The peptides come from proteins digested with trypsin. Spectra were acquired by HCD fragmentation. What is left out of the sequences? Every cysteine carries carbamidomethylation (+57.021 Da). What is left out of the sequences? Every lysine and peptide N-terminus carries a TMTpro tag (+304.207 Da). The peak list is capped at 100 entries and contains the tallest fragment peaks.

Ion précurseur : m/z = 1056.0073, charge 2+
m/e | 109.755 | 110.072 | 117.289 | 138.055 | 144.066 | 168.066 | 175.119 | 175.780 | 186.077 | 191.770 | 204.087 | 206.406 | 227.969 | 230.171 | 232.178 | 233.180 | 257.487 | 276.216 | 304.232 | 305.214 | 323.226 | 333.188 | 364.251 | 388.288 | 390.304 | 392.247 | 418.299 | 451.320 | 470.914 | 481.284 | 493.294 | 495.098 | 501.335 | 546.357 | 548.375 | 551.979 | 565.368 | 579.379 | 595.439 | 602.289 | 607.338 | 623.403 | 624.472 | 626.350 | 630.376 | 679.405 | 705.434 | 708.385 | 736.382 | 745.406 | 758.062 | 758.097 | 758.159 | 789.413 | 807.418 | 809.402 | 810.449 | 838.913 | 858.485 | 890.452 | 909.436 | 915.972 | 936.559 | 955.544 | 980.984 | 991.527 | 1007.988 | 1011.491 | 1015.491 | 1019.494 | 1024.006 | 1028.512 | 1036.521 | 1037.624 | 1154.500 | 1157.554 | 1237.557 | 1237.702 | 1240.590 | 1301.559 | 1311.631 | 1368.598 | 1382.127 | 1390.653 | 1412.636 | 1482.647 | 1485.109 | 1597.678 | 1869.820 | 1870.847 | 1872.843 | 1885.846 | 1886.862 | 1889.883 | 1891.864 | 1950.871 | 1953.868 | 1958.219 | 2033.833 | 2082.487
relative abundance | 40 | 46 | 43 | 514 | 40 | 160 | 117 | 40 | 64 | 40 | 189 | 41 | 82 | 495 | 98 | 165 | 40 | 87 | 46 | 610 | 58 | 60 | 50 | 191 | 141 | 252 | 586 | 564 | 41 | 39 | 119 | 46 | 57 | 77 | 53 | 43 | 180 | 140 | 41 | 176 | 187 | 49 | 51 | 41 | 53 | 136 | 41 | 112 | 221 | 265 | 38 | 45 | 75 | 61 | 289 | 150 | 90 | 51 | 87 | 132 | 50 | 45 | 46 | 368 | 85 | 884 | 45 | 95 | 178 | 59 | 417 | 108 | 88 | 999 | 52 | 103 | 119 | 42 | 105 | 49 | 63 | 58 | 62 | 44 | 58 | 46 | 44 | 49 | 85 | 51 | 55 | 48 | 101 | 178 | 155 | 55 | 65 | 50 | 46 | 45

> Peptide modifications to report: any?
Yes, report oxidation on M6 and dioxidation on W8.

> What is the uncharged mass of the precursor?
It comes to 2110.000 Da, via (m/z − 1.00728) × 2.

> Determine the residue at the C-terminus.
Residue: lysine (K).

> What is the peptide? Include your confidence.
STNEAM(ox)EW(diox)MNNK
Match confidence: 0.90
Could also be: none

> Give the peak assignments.
305.214 cleaved tag
364.251 a1
392.247 b1
451.320 y1
493.294 b2
565.368 y2
607.338 b3
679.405 y3
708.385 a4
736.382 b4
789.413 b5-H2O
807.418 b5
810.449 y4
890.452 b6-CH4SO
1011.491 y5-NH3
1019.494 b7-CH4SO
1024.006 parent-CH4SO(2+)
1028.512 y5
1157.554 y6
1240.590 y7-CH4SO
1301.559 b8
1311.631 y8-CH4SO
1368.598 b9-CH4SO
1482.647 b10-CH4SO

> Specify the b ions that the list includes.
b1, b2, b3, b4, b5 and b8.